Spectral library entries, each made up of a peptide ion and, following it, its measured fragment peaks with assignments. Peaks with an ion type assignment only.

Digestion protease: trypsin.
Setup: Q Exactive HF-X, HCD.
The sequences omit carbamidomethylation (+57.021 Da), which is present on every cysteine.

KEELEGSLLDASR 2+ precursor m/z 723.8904
175.122 22 y1+
240.138 55 b2-H2O+
258.149 30 b2+
333.192 61 y3+
369.181 19 b3-H2O+
387.192 31 b3+
448.219 21 y4+
500.278 21 b4+
561.306 18 y5+
629.321 21 b5+
714.877 19 prec-H2O++
715.378 46 prec-NH3++
761.424 18 y7+
818.448 100 y8+
947.493 66 y9+
1060.581 57 y10+
1318.669 50 y12+
Confidence in the match: 0.90